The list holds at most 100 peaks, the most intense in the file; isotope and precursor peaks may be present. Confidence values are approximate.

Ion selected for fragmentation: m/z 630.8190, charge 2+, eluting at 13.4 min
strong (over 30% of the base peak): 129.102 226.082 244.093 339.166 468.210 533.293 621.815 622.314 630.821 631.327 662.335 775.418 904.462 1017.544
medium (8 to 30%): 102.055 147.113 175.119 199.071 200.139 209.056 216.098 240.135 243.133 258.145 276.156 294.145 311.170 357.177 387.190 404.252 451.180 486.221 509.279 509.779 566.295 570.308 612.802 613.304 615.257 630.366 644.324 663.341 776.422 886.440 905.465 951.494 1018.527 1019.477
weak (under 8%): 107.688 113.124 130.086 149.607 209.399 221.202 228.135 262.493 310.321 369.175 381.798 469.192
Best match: ENLELEEKEK (high)
Mods: none
Molecular formula: C53H89N13O22
Monoisotopic mass: 1259.6245 Da
Precursor mass error: -0.8 ppm
Backbone bonds with an ion: 9 of 9
Precursor neutral mass: 1259.623 Da
Order not shown by the fragments: none
Fragment annotation: 102.055 is a1 | 129.102 is y1-H2O | 130.086 is y1-NH3 | 147.113 is y1 | 200.139 is internal-NL-CO | 216.098 is a2 | 226.082 is b2-H2O | 228.135 is internal-NL | 243.133 is internal-LE | 244.093 is b2 | 258.145 is y2-H2O | 276.156 is y2 | 339.166 is b3-H2O | 357.177 is b3 | 369.175 is internal-EEK-H2O | 387.190 is internal-EEK | 404.252 is y3 | 468.210 is b4-H2O | 469.192 is b4-NH3 | 486.221 is b4 | 509.279 is y8 2+ | 509.779 is y8 2+ isotope | 533.293 is y4 | 566.295 is y9 2+ | 621.815 is p-H2O 2+ | 622.314 is p-H2O 2+ isotope | 630.821 is p 2+ | 631.327 is p 2+ isotope | 644.324 is y5-H2O | 662.335 is y5 | 663.341 is y5 isotope | 775.418 is y6 | 776.422 is y6 isotope | 904.462 is y7 | 905.465 is y7 isotope | 1017.544 is y8

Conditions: Sample organism: Xenopus laevis. Sample details: material: egg extract replicating chromatin; fraction: band 05. Protease used: trypsin. Data were collected on Orbitrap Fusion Lumos.